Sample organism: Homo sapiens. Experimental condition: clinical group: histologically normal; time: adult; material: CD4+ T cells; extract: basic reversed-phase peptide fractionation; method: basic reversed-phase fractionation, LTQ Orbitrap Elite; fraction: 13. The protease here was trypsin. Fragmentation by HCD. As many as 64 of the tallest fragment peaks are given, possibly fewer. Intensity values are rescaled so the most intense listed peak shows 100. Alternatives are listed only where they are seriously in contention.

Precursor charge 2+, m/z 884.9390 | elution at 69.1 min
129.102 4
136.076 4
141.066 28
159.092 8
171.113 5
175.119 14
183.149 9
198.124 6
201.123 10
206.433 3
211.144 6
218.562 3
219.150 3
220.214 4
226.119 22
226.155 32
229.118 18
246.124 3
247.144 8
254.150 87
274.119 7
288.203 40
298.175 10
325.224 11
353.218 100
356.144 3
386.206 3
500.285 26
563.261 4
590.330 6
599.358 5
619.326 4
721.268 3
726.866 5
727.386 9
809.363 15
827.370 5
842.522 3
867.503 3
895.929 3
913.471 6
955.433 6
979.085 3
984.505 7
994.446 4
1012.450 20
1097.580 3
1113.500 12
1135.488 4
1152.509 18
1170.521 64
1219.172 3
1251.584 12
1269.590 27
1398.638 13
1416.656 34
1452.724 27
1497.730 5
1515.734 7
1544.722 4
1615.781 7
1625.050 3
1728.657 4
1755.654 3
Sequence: (+43.01)-PIVFVGTGQTYC(+57.02)DLR
Match probability: 99%
Could also be: none found
Modifications: carbamylation on the N-terminus and carbamidomethylation on C12
Calculated monoisotopic mass: 1767.8614 Da
Matched intensity: 75%
Peaks accounted for:
353.218,b3
254.150,b2
1170.521,y10
288.203,y2
1416.656,y12
226.155,a2
141.066,b1
1269.590,y11
500.285,b4
1012.450,y8
229.118,int(DL)
1152.509,y10-H2O
809.363,y6-H2O
175.119,y1
1398.638,y12-H2O
1251.584,y11-H2O
1113.500,y9
325.224,a3
201.123,int(DL-CO)
247.144,int(VF)
1515.734,y13
955.433,y7
827.370,y6
599.358,b5
136.076,immonium Y
994.446,y8-H2O
563.261,y4
219.150,int(VF-CO)
386.206,y3-NH3